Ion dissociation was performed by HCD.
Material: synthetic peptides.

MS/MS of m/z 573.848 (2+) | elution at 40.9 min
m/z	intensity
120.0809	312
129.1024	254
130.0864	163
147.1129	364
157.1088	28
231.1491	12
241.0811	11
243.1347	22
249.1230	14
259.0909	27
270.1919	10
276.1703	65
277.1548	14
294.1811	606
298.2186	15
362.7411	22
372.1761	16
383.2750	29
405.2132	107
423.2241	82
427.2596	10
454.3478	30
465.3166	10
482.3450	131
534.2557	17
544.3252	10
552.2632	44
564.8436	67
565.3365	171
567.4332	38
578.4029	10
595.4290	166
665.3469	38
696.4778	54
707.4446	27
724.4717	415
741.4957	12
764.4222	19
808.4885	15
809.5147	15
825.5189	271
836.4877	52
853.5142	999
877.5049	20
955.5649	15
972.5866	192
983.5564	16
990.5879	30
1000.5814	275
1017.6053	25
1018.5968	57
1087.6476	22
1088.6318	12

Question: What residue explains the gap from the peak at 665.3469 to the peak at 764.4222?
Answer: The interval measures 99.0753 and matches valine (V), residue mass 99.0684.

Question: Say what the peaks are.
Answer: 147.1129 y1 +K, 294.1811 y2 +F, 423.2241 y3 +E, 552.2632 y4 +E, 665.3469 y5 +L, 764.4222 y6 +V, 877.5049 y7 +L, 990.5879 y8 +L, 270.1919 b2 +RL, 383.2750 b3 +L, 482.3450 b4 +V, 595.4290 b5 +L, 298.2186 b5^2, 724.4717 b6 +E, 362.7411 b6^2, 853.5142 b7 +E, 427.2596 b7^2, 1000.5814 b8 +F, 129.1024 y1-18, 130.0864 y1-17, 276.1703 y2-18, 277.1548 y2-17, 405.2132 y3-18, 534.2557 y4-18, 465.3166 b4-17, 578.4029 b5-17, 707.4446 b6-17, 836.4877 b7-17, 983.5564 b8-17, 454.3478 a4, 567.4332 a5, 696.4778 a6, 825.5189 a7, 972.5866 a8, 564.8436 prec-18^2, 565.3365 prec-17^2, 241.0811 int(EE-18), 243.1347 int(LE), 259.0909 int(EE), 372.1761 int(LEE), 120.0809 F immonium

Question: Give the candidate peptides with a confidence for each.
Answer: RLLVLEEFK (99%)

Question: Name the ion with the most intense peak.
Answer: m/z 853.5142 corresponds to b7, i.e. the first 7 residues (RLLVLEE), charge 1+.

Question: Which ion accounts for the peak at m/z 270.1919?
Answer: m/z 270.1919: b2, the first 2 residues (RL), charge 1+.